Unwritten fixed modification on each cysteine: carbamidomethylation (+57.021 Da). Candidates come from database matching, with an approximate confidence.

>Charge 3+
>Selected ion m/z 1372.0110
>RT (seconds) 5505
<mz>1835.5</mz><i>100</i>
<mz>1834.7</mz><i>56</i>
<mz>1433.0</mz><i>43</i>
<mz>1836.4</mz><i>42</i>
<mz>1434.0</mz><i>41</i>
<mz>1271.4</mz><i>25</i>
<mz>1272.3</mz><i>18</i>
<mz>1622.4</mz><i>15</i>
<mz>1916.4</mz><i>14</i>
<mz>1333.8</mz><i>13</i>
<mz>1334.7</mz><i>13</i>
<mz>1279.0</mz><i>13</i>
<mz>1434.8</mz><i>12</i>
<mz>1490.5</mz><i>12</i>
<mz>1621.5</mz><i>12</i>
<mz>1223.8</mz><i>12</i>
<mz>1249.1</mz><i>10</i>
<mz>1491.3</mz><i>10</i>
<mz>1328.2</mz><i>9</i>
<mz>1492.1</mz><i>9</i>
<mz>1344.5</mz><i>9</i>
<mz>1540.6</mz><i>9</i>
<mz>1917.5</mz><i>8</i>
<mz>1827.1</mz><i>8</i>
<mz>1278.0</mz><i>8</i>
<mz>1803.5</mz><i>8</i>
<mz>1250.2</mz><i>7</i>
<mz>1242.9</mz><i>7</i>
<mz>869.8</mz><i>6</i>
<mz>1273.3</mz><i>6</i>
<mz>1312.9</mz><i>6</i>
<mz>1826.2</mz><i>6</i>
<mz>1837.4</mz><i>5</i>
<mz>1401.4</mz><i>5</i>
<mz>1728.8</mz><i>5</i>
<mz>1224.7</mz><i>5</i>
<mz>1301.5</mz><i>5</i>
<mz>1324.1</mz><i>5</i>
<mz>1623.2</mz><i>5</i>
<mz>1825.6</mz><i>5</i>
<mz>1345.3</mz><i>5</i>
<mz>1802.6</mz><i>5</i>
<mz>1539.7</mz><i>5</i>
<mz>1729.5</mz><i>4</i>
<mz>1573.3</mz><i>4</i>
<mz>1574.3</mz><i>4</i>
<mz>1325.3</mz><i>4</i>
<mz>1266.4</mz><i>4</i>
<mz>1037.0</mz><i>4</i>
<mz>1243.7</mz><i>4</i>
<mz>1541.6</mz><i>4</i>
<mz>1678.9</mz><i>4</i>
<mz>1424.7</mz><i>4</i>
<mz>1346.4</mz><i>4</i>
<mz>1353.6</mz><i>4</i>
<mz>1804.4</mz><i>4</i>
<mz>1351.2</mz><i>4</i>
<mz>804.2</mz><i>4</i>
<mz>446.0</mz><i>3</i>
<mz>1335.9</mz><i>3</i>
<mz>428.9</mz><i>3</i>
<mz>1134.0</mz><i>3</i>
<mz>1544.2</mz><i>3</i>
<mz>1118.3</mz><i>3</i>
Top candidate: NPAYPDTLYVDPLIGPDTVSTM(+15.99)PDQALLAFIDHGTPSR
ID confidence: 90%
Theoretical neutral mass: 4113.0041 Da
Observed mass: 4113.011 Da
Residues the ladder does not order: N1-A3, P5-D6, T7-Y9, P12-L13, G15-V19, S20-R38
Assigned peaks: y19^2 1037.0 | y34^3 1223.8 | y24^2 1271.4 | y25^2 1328.2 | y27^2 1433.0 | y28^2 1490.5 | y29^2 1540.6 | y32^2 1728.8 | y34^2 1834.7 | y35^2 1916.4

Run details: Digested with trypsin. The fragmentation method was CID. Fragment tolerance: 0.5 m/z.